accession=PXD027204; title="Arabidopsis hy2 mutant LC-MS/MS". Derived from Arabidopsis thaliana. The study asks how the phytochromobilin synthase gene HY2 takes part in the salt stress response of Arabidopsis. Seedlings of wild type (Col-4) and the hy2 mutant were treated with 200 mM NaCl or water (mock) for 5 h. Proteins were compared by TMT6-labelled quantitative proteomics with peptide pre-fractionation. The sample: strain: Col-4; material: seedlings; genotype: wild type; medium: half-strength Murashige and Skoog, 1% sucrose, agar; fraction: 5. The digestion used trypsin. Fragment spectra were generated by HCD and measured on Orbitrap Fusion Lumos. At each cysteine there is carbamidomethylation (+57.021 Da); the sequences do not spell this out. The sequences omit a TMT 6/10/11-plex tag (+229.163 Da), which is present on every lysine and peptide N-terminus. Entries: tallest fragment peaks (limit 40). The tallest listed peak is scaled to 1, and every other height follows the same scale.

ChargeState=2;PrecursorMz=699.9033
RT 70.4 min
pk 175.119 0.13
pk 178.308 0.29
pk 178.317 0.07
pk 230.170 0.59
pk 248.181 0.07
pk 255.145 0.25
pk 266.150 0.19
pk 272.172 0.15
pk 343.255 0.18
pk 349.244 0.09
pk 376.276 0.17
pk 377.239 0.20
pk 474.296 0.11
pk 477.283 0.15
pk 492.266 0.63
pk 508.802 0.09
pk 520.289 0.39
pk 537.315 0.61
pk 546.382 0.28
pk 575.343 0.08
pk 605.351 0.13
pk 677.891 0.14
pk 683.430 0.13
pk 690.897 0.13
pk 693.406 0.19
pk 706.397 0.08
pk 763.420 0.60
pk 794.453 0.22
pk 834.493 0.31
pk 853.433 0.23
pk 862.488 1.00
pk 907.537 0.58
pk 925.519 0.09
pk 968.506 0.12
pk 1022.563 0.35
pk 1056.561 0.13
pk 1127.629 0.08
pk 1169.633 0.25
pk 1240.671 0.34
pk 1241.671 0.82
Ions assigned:
b6 862.488
b2 492.266
y5 537.315
b5 763.420
whole tag 230.170
y9 907.537
y5-NH3 520.289
y10 1022.563
a6 834.493
y2-NH3 255.145
y8 794.453
b1 377.239
y7 693.406
internal-PPA 266.150
y2 272.172
b3 605.351
y1 175.119
p-H2O++ 690.897
a1 349.244
b4 706.397
b9 1127.629
Hits:
- FDLTGVPPAPR	99%
Theoretical neutral mass: 1397.7870 Da | Precursor mass error: +3.6 ppm | Explained intensity: 65% | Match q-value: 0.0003 | Measured neutral mass: 1397.792 Da